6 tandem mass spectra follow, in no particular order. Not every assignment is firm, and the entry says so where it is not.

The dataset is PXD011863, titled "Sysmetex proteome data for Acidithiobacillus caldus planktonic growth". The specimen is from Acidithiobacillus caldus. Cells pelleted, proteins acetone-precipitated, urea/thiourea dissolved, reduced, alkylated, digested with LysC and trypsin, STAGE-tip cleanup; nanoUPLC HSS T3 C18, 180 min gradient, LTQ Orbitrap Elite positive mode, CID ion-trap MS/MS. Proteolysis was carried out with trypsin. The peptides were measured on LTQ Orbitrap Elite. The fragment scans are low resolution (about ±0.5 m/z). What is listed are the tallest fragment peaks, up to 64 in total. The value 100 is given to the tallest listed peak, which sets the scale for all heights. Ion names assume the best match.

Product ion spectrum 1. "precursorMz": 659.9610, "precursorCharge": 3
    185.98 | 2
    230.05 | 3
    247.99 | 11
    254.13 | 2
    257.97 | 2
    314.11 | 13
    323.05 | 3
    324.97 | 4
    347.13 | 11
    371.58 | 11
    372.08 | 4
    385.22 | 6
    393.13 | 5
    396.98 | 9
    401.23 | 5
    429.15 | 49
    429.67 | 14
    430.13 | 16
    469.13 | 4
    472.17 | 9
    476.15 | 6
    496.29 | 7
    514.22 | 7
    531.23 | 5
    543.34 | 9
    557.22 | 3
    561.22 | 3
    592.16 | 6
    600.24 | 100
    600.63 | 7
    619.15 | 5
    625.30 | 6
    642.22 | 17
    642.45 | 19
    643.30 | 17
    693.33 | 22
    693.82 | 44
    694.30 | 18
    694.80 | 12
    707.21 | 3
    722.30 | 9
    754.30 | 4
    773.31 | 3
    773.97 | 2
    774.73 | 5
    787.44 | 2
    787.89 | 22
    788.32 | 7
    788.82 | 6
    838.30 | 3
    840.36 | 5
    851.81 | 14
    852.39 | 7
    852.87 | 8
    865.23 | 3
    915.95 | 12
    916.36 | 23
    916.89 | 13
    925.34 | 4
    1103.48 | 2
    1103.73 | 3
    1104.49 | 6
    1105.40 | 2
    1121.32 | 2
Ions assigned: 707.21 y6 | 865.23 y8 +SA | 561.22 y10(2+) +QQ | 754.30 y13(2+) +RDN[Deamidated] | 314.11 b5(2+) | 371.58 b6(2+) +D | 429.15 b7(2+) +N[Deamidated] | 557.22 b9(2+) +QQ | 693.82 b12(2+) +SAD | 722.30 b13(2+) +G | 787.89 b14(2+) +M | 851.81 b15(2+) +Q | 916.36 b16(2+) +E | 1103.48 y10-H2O | 840.36 b7-NH3
Peptide matches:
  ARENRDN[Deamidated]QQSADGMQEK | 75%
  AREN[Deamidated]RDNQQSADGMQEK | 20%
The site of the modification is ambiguous.
Organism: Acidithiobacillus caldus

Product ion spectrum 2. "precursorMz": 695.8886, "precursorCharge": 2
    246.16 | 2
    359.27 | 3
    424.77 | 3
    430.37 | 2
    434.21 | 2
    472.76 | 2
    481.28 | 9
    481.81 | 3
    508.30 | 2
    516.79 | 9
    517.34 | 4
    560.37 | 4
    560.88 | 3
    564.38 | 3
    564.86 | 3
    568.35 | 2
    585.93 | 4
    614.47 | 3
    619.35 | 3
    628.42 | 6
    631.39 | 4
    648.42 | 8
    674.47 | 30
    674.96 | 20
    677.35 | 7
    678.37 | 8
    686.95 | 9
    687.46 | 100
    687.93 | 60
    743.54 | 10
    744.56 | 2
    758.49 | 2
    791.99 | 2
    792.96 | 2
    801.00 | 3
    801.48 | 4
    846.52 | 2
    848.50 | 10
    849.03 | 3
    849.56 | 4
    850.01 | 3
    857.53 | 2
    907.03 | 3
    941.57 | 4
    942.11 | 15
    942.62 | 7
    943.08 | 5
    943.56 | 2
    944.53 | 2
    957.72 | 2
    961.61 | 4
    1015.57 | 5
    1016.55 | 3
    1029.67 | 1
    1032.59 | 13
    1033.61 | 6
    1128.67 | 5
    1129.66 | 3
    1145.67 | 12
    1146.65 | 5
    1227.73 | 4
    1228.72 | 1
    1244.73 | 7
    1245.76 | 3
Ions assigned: 246.16 y2 +VK | 359.27 y3 +L | 430.37 y4 +A | 614.47 y6 +AL | 743.54 y7 +E | 648.42 b5 | 848.50 b7 +EA | 961.61 b8 +L | 481.28 b8(2+) | 1032.59 b9 +A | 516.79 b9(2+) | 1145.67 b10 +L | 1244.73 b11 +V | 631.39 b5-NH3 | 1015.57 b9-NH3 | 1128.67 b10-NH3 | 1227.73 b11-NH3 | 686.95 prec-H2O(2+) | 744.56 y7 iso1 | 1016.55 b9-NH3 iso1 | 1033.61 b9 iso1 | 1129.66 b10-NH3 iso1 | 1146.65 b10 iso1 | 1228.72 b11-NH3 iso1 | 1245.76 b11 iso1
Peptide matches:
  [Carbamyl]-RYAVDEALALVK | 75%

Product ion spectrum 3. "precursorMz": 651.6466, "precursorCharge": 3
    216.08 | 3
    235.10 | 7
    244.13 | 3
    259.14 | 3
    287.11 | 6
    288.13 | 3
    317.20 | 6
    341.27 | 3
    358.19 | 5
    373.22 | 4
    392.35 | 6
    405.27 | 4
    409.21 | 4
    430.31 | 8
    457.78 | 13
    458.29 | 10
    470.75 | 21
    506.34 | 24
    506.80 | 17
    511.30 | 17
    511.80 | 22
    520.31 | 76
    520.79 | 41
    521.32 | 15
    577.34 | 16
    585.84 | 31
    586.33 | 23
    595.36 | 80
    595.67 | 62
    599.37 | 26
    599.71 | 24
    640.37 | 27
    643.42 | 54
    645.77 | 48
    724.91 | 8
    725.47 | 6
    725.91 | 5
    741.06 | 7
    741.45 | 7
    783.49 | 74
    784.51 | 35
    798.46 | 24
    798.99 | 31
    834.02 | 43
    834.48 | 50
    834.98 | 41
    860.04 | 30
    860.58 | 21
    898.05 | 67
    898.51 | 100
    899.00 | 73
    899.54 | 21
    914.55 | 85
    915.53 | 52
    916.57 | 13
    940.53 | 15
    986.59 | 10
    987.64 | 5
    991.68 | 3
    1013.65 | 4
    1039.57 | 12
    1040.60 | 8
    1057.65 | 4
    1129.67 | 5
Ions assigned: 643.42 y5 | 783.49 y7 +GT[Dehydrated] | 392.35 y7(2+) | 914.55 y8 +M | 457.78 y8(2+) | 1013.65 y9 +V | 724.91 y13(2+) | 798.46 y14(2+) +F | 834.02 y15(2+) +A | 898.05 y17(2+) +GA | 599.37 y17(3+) | 216.08 b3 +SAG | 287.11 b4 +A | 358.19 b5 +A | 940.53 b10 | 470.75 b10(2+) | 1039.57 b11 +V | 520.31 b11(2+) | 585.84 b12(2+) +M | 741.06 b16(2+) | 860.58 y16-H2O(2+) | 511.30 b11-H2O(2+) | 645.77 prec-H2O(3+) | 784.51 y7 iso1 | 915.53 y8 iso1 | 1040.60 b11 iso1
Peptide matches:
  SAGAAFHSPNVMGT[Dehydrated]GIYYK | 90%
Mass error: -3.6 ppm; Organism: Acidithiobacillus caldus

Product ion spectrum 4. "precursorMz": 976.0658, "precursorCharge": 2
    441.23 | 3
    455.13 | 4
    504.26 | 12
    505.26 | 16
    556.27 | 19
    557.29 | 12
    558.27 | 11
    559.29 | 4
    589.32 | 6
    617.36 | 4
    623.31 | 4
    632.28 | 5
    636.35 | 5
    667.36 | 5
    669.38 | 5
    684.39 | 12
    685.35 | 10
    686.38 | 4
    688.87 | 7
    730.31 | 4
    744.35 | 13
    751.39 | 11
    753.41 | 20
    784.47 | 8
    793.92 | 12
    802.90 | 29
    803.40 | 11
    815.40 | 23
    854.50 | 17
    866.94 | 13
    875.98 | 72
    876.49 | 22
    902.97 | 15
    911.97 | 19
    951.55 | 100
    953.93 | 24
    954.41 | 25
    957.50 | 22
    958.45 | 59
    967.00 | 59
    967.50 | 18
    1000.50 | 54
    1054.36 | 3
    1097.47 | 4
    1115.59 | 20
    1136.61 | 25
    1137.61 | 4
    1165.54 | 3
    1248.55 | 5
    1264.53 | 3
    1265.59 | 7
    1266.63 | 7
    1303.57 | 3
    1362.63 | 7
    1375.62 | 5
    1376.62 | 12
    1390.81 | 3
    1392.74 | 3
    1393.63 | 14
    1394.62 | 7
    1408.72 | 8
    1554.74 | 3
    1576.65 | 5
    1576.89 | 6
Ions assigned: 589.32 y5 | 815.40 y7 +PE | 1000.50 y9 +GK | 1115.59 y10 +N[Deamidated] | 636.35 y11(2+) +R | 1554.74 y14 +GIL | 875.98 y16(2+) +PV | 951.55 b9 | 1136.61 b11 +GK | 617.36 b12(2+) +P | 1362.63 b13 +E | 1576.89 b15 +TI | 902.97 b17(2+) +EV | 1097.47 y10-H2O | 866.94 y16-H2O(2+) | 967.00 prec-H2O(2+) | 1137.61 b11 iso1
Peptide matches:
  TVPVGILRN[Deamidated]GKPETIEVK | 98%
Mass error: +1.1 ppm; Organism: Acidithiobacillus caldus

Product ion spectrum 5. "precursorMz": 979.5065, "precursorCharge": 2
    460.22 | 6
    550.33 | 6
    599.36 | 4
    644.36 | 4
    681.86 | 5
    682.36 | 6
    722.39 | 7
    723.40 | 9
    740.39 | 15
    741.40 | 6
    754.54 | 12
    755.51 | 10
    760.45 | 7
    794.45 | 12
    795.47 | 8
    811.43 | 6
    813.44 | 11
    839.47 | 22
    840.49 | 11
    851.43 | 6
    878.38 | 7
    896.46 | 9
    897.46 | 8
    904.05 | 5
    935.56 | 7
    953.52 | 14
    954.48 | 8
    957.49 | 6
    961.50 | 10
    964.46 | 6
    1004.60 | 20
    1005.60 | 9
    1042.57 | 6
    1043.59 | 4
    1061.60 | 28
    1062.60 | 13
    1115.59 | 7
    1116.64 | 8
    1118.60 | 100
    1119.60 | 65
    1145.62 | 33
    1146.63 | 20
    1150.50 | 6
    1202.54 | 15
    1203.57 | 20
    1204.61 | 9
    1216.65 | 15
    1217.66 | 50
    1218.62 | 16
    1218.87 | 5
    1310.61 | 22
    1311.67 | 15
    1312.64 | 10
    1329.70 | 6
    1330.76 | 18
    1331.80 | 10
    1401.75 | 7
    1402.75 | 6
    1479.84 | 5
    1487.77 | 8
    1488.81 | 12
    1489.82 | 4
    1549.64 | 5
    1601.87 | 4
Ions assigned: 550.33 y6 | 760.45 y8 +PL | 1004.60 y10 +PF | 1061.60 y11 +G | 1118.60 y12 +G | 1217.66 y13 +V | 1330.76 y14 +L | 1401.75 y15 +A | 740.39 b7 | 839.47 b8 +V | 896.46 b9 +G | 953.52 b10 +G | 722.39 b7-H2O | 723.40 b7-NH3 | 878.38 b9-H2O | 935.56 b10-H2O | 599.36 a6 | 741.40 b7 iso1 | 840.49 b8 iso1 | 954.48 b10 iso1 | 1005.60 y10 iso1 | 1062.60 y11 iso1 | 1119.60 y12 iso1 | 1218.62 y13 iso1 | 1331.80 y14 iso1 | 1402.75 y15 iso1
Peptide matches:
  FMGGYALVGGPFPLAAGFGK isolated at M+1 | 99%
Organism: Acidithiobacillus caldus

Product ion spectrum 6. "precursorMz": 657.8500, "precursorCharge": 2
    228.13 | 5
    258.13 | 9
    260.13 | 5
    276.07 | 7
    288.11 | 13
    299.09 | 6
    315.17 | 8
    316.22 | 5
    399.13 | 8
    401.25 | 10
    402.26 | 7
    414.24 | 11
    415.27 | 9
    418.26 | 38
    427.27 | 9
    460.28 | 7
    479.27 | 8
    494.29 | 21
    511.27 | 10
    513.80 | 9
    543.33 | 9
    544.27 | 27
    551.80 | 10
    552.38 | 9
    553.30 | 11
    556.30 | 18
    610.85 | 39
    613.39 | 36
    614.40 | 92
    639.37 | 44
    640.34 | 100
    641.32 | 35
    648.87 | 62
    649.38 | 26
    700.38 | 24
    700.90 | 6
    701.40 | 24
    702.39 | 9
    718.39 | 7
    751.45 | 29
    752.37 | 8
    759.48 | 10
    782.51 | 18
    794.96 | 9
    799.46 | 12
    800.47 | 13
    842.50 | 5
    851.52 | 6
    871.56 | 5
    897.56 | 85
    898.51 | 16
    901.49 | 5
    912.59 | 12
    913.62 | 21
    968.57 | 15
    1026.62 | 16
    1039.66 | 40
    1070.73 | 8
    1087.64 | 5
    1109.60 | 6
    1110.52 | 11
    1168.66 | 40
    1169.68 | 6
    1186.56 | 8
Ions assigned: 276.07 y2 +EK | 418.26 y4 +AA | 759.48 y7 +LLD | 1087.64 y10 +AQE | 544.27 y10(2+) | 228.13 b2 +AR | 427.27 b4 +AQ | 556.30 b5 +E | 782.51 b7 +LL | 897.56 b8 +D | 968.57 b9 +A | 1039.66 b10 +A | 1168.66 b11 +E | 258.13 y2-H2O | 401.25 y4-NH3 | 871.56 y8-NH3 | 1070.73 y10-NH3 | 613.39 y11-H2O(2+) | 648.87 prec-H2O(2+) | 898.51 b8 iso1 | 1169.68 b11 iso1
Peptide matches:
  ARAQELLDAAEK | 75%